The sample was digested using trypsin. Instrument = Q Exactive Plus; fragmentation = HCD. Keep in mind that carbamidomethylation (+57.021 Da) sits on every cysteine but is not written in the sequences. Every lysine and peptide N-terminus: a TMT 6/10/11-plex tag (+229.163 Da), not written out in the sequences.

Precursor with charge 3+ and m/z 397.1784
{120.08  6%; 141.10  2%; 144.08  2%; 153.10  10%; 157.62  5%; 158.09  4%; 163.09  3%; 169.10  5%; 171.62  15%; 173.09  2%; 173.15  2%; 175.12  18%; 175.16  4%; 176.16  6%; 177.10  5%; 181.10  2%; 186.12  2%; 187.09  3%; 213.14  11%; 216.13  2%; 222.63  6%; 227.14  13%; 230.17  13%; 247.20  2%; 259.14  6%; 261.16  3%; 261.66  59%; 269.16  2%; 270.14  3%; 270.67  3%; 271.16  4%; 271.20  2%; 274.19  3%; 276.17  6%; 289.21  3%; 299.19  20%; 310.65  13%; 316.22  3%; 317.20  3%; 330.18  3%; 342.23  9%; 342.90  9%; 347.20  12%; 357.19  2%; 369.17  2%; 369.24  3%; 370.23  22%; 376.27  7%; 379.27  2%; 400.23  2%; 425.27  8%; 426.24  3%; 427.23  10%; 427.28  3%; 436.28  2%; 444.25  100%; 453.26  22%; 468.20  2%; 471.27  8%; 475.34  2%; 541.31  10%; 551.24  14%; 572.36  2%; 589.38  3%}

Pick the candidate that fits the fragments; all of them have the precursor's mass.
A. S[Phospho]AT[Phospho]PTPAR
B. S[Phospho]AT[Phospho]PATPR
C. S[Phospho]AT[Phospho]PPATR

Answer: C

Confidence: 99%
Explained peaks: 141.10 (int. PA-CO); 158.09 (y1-NH3); 169.10 (int. PA); 173.09 (int. AT); 175.12 (y1); 222.63 (y4++); 230.17 (whole tag); 259.14 (y2-NH3); 270.14 (int. PAT); 271.16 (y5++); 276.17 (y2); 330.18 (y3-NH3); 347.20 (y3); 369.17 (a1); 370.23 (b2-H3PO4); 426.24 (y4-H2O); 427.23 (y4-NH3); 444.25 (y4); 468.20 (b2); 541.31 (y5); 551.24 (b3-H3PO4)